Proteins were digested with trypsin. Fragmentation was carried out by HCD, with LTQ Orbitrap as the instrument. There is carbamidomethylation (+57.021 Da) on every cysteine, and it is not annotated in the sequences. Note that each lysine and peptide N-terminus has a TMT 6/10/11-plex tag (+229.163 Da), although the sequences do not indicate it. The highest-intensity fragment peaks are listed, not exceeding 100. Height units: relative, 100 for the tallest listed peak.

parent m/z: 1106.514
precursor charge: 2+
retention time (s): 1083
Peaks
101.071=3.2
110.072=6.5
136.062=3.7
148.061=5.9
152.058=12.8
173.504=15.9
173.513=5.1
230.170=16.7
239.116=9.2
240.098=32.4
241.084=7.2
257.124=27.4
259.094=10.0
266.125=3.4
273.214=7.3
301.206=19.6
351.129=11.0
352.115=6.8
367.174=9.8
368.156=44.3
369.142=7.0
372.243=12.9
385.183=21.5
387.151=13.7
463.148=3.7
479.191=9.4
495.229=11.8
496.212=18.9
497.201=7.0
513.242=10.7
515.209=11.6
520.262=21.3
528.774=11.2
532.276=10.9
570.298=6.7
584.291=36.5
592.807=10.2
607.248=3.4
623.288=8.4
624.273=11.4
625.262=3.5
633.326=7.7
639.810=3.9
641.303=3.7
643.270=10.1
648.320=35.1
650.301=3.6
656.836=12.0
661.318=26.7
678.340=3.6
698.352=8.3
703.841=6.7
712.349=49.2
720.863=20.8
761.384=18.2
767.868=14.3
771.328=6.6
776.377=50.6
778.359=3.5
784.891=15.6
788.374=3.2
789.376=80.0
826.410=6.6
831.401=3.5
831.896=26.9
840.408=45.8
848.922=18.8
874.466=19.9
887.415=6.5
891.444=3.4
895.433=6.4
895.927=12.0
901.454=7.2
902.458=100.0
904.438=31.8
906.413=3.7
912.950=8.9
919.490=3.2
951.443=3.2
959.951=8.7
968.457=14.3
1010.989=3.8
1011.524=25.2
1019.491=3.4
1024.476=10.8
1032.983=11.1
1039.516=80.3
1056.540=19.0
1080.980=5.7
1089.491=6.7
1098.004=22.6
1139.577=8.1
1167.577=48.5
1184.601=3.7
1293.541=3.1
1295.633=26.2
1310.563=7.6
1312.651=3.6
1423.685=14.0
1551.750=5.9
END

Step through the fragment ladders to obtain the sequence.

From precursor m/z 1106.514 and charge 2+, the neutral mass comes to 2211.013 Da.

Reading from the N-terminal end, the b series starts at a proton (1.007):
b1 301.206: +300.199 = A with the terminal +229.16
b2 372.243: +71.037 = A
b3 532.276: +160.033 = C(+57.02)
b4 661.318: +129.042 = E
b5 789.376: +128.058 = Q
b6 902.458: +113.082 = L/I
b7 1039.516: +137.058 = H
b8 1167.577: +128.061 = Q
b9 1295.633: +128.056 = Q
b10 1423.685: +128.052 = Q
b11 1551.750: +128.065 = Q
Last b -> MH+ - H2O (whole peptide): 642.26 = unidentified residues

Result: AACEQLHQQQQ{642.26}, incomplete where a mass is shown. Read L as L or I.

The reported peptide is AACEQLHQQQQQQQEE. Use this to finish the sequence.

The gap of 642.26 is QQQEE, calculated 642.261.
Peptide mass: 2211.018 Da (calculated).

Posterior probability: 0.99
Labelled peaks:
902.458 b6
1039.516 b7
789.376 b5
776.377 b11^2
712.349 b10^2
1167.577 b8
840.408 b12^2
584.291 b8^2
648.320 b9^2
904.438 b13^2
257.124 int. QQ
831.896 b12-17^2
661.318 b4
1295.633 b9
1011.524 a7
1098.004 precursor-17^2
385.183 int. QQQ
874.466 a6
301.206 b1
761.384 a5
230.170 whole tag
767.868 b11-17^2
968.457 b14^2
1423.685 b10
387.151 y3-18
372.243 b2
895.927 b13-17^2
515.209 y4-18
1032.983 b15^2
532.276 b3
1024.476 b15-17^2
513.242 int. QQQQ
643.270 y5-18
259.094 y2-18
959.951 b14-17^2
1139.577 a8
1310.563 y10
273.214 a1
703.841 b10-17^2
771.328 y6-18
110.072 immonium H
895.433 b13-18^2
148.061 y1
1551.750 b11
639.810 b9-17^2
831.401 b12-18^2
266.125 int. HQ
101.071 immonium Q
1293.541 y10-17